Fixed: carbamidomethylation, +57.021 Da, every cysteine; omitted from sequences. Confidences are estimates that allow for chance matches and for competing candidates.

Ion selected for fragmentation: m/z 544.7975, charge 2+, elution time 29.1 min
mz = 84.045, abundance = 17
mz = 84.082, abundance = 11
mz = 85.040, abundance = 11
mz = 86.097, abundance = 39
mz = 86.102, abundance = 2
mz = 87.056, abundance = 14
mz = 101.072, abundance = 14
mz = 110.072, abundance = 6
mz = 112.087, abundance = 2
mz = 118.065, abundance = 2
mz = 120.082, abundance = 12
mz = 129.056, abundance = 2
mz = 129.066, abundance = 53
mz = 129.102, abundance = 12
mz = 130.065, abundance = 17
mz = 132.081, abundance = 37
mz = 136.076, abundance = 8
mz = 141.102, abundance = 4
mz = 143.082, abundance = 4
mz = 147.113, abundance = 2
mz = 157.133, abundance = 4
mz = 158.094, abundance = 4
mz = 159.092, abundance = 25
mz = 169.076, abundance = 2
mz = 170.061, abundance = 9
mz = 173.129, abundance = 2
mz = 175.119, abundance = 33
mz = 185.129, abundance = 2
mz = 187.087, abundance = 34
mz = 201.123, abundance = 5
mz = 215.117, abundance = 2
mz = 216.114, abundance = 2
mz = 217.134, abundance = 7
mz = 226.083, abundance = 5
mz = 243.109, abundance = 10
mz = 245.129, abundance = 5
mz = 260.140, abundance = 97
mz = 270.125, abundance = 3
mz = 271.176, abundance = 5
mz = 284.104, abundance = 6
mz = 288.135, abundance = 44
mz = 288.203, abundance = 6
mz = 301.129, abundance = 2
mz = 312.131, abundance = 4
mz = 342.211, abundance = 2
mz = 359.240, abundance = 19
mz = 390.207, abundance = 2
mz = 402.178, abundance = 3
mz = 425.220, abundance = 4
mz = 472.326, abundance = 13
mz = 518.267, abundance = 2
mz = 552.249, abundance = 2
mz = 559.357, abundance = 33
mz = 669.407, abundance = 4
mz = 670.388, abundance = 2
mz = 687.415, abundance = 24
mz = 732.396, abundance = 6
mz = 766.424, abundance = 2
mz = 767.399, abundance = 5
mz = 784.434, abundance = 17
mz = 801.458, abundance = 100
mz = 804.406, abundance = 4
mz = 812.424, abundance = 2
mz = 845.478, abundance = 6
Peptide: TWNQSIALR
Posterior probability: 0.99
Modified residues: none
Elemental formula: C48H77N15O14
Theoretical neutral mass: 1087.5774 Da
Precursor mass error: +2.8 ppm
Intensity explained: 65%
Bond coverage: 7 of 8
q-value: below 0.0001
Source protein: Coagulation factor V (F5, O88783)
Residues: 2166-2174
Protein's organism: Mus musculus
Order not shown by the fragments: T1-W2
Peak labels:
mz = 84.045, abundance = 17, annotation = imm Q-NH3
mz = 84.082, abundance = 11, annotation = ?
mz = 85.040, abundance = 11, annotation = ?
mz = 86.097, abundance = 39, annotation = imm L/I
mz = 86.102, abundance = 2, annotation = ?
mz = 87.056, abundance = 14, annotation = imm N
mz = 101.072, abundance = 14, annotation = imm Q
mz = 110.072, abundance = 6, annotation = ?
mz = 112.087, abundance = 2, annotation = imm R-NH3
mz = 118.065, abundance = 2, annotation = ?
mz = 120.082, abundance = 12, annotation = ?
mz = 129.056, abundance = 2, annotation = ?
mz = 129.066, abundance = 53, annotation = ?
mz = 129.102, abundance = 12, annotation = ?
mz = 130.065, abundance = 17, annotation = ?
mz = 132.081, abundance = 37, annotation = ?
mz = 136.076, abundance = 8, annotation = ?
mz = 141.102, abundance = 4, annotation = ?
mz = 143.082, abundance = 4, annotation = ?
mz = 147.113, abundance = 2, annotation = ?
mz = 157.133, abundance = 4, annotation = internal IA-CO
mz = 158.094, abundance = 4, annotation = y1-NH3
mz = 159.092, abundance = 25, annotation = imm W
mz = 169.076, abundance = 2, annotation = ?
mz = 170.061, abundance = 9, annotation = ?
mz = 173.129, abundance = 2, annotation = internal SI-CO
mz = 175.119, abundance = 33, annotation = y1
mz = 185.129, abundance = 2, annotation = internal IA
mz = 187.087, abundance = 34, annotation = ?
mz = 201.123, abundance = 5, annotation = internal SI
mz = 215.117, abundance = 2, annotation = ?
mz = 216.114, abundance = 2, annotation = ?
mz = 217.134, abundance = 7, annotation = ?
mz = 226.083, abundance = 5, annotation = ?
mz = 243.109, abundance = 10, annotation = internal NQ
mz = 245.129, abundance = 5, annotation = ?
mz = 260.140, abundance = 97, annotation = a2
mz = 270.125, abundance = 3, annotation = b2-H2O
mz = 271.176, abundance = 5, annotation = y2-NH3
mz = 284.104, abundance = 6, annotation = ?
mz = 288.135, abundance = 44, annotation = b2
mz = 288.203, abundance = 6, annotation = y2
mz = 301.129, abundance = 2, annotation = internal WN
mz = 312.131, abundance = 4, annotation = ?
mz = 342.211, abundance = 2, annotation = y3-NH3
mz = 359.240, abundance = 19, annotation = y3
mz = 390.207, abundance = 2, annotation = ?
mz = 402.178, abundance = 3, annotation = b3
mz = 425.220, abundance = 4, annotation = ?
mz = 472.326, abundance = 13, annotation = y4
mz = 518.267, abundance = 2, annotation = ?
mz = 552.249, abundance = 2, annotation = ?
mz = 559.357, abundance = 33, annotation = y5
mz = 669.407, abundance = 4, annotation = y6-H2O
mz = 670.388, abundance = 2, annotation = y6-NH3
mz = 687.415, abundance = 24, annotation = y6
mz = 732.396, abundance = 6, annotation = ?
mz = 766.424, abundance = 2, annotation = ?
mz = 767.399, abundance = 5, annotation = ?
mz = 784.434, abundance = 17, annotation = y7-NH3
mz = 801.458, abundance = 100, annotation = y7
mz = 804.406, abundance = 4, annotation = ?
mz = 812.424, abundance = 2, annotation = ?
mz = 845.478, abundance = 6, annotation = ?

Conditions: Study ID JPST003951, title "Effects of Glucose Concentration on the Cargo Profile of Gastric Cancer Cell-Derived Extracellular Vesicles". The specimen is from Mus musculus. Sample details: strain: GAN-KP gastric cancer cells; material: extracellular vesicles from conditioned medium. Cleaved with trypsin. For these measurements the instrument was Q Exactive.